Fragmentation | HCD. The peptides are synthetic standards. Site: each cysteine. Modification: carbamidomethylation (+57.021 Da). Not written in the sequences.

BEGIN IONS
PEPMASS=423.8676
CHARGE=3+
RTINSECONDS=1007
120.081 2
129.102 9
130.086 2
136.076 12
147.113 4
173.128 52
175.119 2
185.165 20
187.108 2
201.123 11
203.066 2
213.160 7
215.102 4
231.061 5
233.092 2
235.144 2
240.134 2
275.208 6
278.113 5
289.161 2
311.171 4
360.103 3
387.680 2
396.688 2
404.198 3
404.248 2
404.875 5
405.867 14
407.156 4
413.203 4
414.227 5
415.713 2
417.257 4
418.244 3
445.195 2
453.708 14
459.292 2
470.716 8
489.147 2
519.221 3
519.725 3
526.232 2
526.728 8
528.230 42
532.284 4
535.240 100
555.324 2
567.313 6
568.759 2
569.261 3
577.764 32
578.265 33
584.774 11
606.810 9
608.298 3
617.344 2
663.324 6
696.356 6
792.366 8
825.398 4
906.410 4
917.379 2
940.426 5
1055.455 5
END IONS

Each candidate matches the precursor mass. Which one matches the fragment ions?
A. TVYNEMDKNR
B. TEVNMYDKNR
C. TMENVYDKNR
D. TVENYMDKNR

Candidate A. Matches (b and y ions) = 12 for A, 7 for B, 6 for C and 10 for D.

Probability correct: 0.99
Assigned peaks:
136.076,Y immonium
173.128,a2+
175.119,y1+
201.123,b2+
278.113,internal-YN
289.161,y2+
387.680,y6-H2O++
396.688,y6++
407.156,internal-YNE
417.257,y3+
445.195,y7-NH3++
453.708,y7++
526.232,y8-H2O++
526.728,y8-NH3++
532.284,y4+
535.240,y8++
584.774,y9++
663.324,y5+
792.366,y6+
906.410,y7+
Probably co-isolated: IVDDEEYEKK (3+), giving y1+ 147.113, b2+ 213.160, y2+ 275.208, y3+ 404.248, y4+ 567.313, y5+ 696.356, y6+ 825.398, y7+ 940.426, y8+ 1055.455